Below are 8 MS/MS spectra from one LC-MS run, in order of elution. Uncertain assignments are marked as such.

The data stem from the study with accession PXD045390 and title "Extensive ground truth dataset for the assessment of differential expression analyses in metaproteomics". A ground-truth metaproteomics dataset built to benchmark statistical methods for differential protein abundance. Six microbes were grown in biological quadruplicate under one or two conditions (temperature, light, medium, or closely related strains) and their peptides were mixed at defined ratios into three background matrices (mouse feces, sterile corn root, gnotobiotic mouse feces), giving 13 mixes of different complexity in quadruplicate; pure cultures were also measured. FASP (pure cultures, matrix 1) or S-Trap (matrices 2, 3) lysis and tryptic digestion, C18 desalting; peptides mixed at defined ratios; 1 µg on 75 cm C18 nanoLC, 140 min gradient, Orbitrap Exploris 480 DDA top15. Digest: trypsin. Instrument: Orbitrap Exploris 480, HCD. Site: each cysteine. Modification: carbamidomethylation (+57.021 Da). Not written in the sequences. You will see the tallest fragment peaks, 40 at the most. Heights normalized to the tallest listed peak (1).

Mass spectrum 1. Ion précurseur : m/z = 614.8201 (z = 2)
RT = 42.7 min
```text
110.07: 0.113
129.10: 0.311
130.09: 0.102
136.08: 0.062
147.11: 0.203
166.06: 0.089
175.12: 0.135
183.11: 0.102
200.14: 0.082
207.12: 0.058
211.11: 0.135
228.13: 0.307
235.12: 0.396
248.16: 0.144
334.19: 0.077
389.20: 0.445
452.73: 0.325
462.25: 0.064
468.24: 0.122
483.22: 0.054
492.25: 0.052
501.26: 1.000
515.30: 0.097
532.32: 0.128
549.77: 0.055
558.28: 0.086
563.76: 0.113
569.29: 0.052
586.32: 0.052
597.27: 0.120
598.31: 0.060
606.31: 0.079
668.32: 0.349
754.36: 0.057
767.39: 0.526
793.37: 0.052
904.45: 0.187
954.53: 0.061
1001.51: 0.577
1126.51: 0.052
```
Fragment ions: 147.11 y1+ +K; 248.16 y2+ +T; 468.24 y4+ +GY; 668.32 y6+ +AE; 767.39 y7+ +V; 904.45 y8+ +H; 452.73 y8++; 1001.51 y9+ +P; 501.26 y9++; 558.28 y10++ +N; 228.13 b2+ +LN; 462.25 b4+ +PH; 129.10 y1-H2O+; 130.09 y1-NH3+; 492.25 y9-H2O++; 549.77 y10-NH3++; 211.11 b2-NH3+; 200.14 a2+; 207.12 int. PH-CO; 235.12 int. PH; 334.19 int. PHV; 110.07 imm. H; 136.08 imm. Y
Proposed peptides:
  LNPHVAEGYTK: 99%

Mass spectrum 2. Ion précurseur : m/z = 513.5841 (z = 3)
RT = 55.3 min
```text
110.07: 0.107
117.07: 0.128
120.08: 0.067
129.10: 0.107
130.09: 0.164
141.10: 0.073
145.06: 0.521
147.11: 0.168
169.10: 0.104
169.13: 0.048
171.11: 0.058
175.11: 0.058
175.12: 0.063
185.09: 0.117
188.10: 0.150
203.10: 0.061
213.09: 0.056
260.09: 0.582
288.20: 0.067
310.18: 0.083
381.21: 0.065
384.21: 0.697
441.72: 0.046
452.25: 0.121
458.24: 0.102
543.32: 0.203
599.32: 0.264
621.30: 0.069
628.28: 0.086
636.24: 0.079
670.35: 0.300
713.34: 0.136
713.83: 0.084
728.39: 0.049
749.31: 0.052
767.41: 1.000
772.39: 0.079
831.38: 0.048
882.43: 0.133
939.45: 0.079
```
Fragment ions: 175.12 y1+ +R; 288.20 y2+ +I; 543.32 y5+ +PAS; 772.39 y8+ +GGD; 628.28 y12++; 713.34 y14++ +GI; 171.11 b2+ +LG; 110.07 imm. H
Proposed peptides:
  LGICGEHGGDPASIR: 90%

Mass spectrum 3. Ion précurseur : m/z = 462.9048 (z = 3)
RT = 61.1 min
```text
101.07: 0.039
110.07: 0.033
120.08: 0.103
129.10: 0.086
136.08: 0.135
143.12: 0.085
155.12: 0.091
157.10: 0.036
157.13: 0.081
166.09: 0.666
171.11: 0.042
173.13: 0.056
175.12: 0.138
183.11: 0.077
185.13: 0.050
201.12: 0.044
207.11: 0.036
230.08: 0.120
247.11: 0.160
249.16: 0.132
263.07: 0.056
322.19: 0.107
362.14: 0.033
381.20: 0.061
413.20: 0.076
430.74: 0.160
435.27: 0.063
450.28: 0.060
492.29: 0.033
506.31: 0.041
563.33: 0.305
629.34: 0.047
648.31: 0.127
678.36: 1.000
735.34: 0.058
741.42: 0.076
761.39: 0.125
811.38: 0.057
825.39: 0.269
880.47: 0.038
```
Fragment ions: 175.12 y1+ +R; 735.34 y6+; 185.13 b2+ +IA; 157.13 a2+; 101.07 imm. Q; 136.08 imm. Y
Proposed peptides:
  IAQEPIADNPYR: 90%
Likely also present: VM[Oxidation]DGALFR, 2+, precursor 462.73. Ions: 247.11 b2+; 322.19 y2+; 362.14 b3+; 506.31 y4+; 563.33 y5+; 678.36 y6+; 825.39 y7+

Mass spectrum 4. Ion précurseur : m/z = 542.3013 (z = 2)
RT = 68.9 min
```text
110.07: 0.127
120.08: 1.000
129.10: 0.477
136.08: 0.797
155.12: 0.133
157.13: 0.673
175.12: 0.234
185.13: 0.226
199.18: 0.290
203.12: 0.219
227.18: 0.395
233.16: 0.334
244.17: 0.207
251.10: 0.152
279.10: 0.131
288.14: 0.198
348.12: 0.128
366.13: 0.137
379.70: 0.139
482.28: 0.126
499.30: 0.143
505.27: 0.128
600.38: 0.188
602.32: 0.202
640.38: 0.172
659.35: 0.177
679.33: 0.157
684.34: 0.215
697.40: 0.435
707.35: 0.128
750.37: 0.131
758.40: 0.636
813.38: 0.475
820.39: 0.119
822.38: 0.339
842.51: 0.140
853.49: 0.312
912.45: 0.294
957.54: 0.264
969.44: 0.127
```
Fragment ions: 175.12 y1+ +R; 640.38 y6+; 697.40 y7+ +G; 853.49 y9+ +GV; 288.14 b3+ +VMG; 203.12 a2+
Proposed peptides:
  VMGVGPIPASR: 90%

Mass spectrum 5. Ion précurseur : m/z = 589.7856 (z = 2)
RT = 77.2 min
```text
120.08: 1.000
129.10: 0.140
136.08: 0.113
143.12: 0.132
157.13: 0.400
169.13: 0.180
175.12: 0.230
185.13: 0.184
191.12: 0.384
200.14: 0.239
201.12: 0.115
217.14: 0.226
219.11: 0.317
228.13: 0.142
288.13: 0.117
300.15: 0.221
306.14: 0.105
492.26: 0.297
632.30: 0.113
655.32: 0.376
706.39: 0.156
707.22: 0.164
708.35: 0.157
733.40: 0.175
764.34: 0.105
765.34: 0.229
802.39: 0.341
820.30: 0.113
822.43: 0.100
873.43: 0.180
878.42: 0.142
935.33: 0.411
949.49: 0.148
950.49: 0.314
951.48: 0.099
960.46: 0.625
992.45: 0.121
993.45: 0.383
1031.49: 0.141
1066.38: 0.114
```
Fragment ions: 175.12 y1+ +R; 492.26 y4+ +GPY; 655.32 y5+ +Y; 802.39 y6+ +F; 873.43 y7+ +A; 960.46 y8+ +S; 1031.49 y9+ +A; 219.11 b2+ +FA; 306.14 b3+ +S; 288.13 b3-H2O+; 191.12 a2+; 120.08 imm. F; 136.08 imm. Y
Proposed peptides:
  FASAFYGPYR: 99%

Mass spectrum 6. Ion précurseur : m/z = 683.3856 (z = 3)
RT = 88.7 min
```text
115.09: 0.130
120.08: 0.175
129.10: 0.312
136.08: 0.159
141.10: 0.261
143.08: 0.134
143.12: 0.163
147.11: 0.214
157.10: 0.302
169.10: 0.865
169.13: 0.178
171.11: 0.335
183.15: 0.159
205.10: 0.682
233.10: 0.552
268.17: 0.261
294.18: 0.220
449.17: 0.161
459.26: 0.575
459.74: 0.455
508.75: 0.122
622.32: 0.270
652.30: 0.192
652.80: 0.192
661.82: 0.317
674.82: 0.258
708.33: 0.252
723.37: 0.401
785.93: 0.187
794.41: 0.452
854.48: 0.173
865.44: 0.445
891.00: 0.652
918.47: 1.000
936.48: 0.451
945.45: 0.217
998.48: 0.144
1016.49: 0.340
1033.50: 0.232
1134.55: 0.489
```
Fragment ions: 147.11 y1+ +K; 785.93 y16++; 891.00 y18++ +PL; 169.10 b2+ +AP; 268.17 b3+ +V; 129.10 y1-H2O+; 141.10 a2+
Proposed peptides:
  APVPLSDIAAAQSGKPIGLDK: 60%
  something else: 40%
Likely also present: VAVSTDGTVDAVAAATYPASGK, 3+, precursor 684.35. Ions: 171.11 b2+; 459.26 y5+; 622.32 y6+; 723.37 y7+; 794.41 y8+; 865.44 y9+; 936.48 y10+; 945.45 b10+; 1016.49 b11+

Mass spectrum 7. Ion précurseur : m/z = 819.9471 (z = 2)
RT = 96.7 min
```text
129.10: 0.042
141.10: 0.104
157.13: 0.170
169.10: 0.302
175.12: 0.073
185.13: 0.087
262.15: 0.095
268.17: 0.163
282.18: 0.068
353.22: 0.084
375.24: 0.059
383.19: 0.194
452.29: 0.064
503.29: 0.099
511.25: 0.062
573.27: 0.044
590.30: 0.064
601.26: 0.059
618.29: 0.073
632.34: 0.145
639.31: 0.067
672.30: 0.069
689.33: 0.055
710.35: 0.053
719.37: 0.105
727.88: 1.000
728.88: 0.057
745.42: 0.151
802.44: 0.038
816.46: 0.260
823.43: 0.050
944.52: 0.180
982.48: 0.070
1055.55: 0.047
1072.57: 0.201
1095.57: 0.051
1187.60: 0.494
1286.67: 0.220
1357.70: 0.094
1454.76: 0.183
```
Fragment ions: 175.12 y1+ +R; 262.15 y2+ +S; 375.24 y3+ +L; 503.29 y4+ +Q; 632.34 y5+ +E; 745.42 y6+ +L; 816.46 y7+ +A; 944.52 y8+ +Q; 1072.57 y9+ +Q; 1187.60 y10+ +D; 1286.67 y11+ +V; 1357.70 y12+ +A; 1454.76 y13+ +P; 727.88 y13++; 185.13 b2+ +AL; 282.18 b3+ +P; 353.22 b4+ +A; 452.29 b5+ +V; 823.43 b8+ +DQQ; 1055.55 y9-NH3+; 719.37 y13-NH3++; 157.13 a2+; 141.10 int. PA-CO; 169.10 int. PA; 268.17 int. PAV; 383.19 int. PAVD; 511.25 int. PAVDQ; 639.31 int. PAVDQQ
Proposed peptides:
  ALPAVDQQALEQLSR: 99%

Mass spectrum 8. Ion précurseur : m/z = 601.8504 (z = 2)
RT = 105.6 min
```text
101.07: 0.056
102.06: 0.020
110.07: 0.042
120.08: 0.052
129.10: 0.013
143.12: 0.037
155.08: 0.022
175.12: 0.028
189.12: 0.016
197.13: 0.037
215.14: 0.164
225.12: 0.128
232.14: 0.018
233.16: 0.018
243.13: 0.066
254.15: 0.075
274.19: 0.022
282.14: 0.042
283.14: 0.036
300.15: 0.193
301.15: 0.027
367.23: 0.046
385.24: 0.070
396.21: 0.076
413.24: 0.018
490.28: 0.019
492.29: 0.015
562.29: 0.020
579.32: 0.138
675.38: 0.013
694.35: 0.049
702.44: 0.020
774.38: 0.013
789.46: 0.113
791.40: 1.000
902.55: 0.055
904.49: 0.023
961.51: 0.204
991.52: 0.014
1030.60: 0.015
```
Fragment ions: 175.12 y1+ +R; 490.28 y4+ +AML; 702.44 y6+ +VL; 789.46 y7+ +S; 902.55 y8+ +I; 1030.60 y9+ +Q; 301.15 b3+ +ATQ; 155.08 b2-H2O+; 283.14 b3-H2O+; 101.07 imm. Q
Proposed peptides:
  ATQISVLAMLR: 45%
  ATQLSVLAMLR: 45%
I/L variants: identical fragment masses.
Likely also present: ELGLPDSFIGR, 2+, precursor 602.32. Ions: 232.14 y2+; 243.13 b2+; 300.15 b3+; 413.24 b4+; 492.29 y4+; 579.32 y5+; 694.35 y6+; 791.40 y7+; 904.49 y8+; 961.51 y9+